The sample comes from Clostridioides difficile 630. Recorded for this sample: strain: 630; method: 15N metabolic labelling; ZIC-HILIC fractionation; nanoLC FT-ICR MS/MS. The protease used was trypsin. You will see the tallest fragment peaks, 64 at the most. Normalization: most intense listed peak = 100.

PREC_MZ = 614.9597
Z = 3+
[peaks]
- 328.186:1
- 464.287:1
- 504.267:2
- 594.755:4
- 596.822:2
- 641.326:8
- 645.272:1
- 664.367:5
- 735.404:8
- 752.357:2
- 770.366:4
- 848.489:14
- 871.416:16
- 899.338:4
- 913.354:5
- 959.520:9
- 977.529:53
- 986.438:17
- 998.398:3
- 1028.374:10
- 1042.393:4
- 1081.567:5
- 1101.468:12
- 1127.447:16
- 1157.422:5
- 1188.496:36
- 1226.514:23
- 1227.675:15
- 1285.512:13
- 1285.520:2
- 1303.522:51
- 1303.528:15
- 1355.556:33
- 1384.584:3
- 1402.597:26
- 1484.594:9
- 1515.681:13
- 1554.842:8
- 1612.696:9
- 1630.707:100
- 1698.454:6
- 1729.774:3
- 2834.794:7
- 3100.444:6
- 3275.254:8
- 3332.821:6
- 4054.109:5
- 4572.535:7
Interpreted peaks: {"328.186": "b3", "504.267": "y4", "594.755": "y10^2", "641.326": "y5", "752.357": "y6-18", "770.366": "y6", "871.416": "y7", "986.438": "y8", "1101.468": "y9", "1188.496": "y10", "1285.520": "y11-18", "1303.528": "y11", "1384.584": "y12-18", "1402.597": "y12", "1515.681": "y13", "1612.696": "y14-18", "1630.707": "y14", "1729.774": "y15"}
Sequence: LVDLVDSDDTEHVEEK (secure)
Mods: none; Calculated mass: 1841.8531 Da; Precursor error: +2.3 ppm; Backbone bonds with an ion: 12 of 15; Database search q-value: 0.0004; Residues the ladder does not order: V13-K16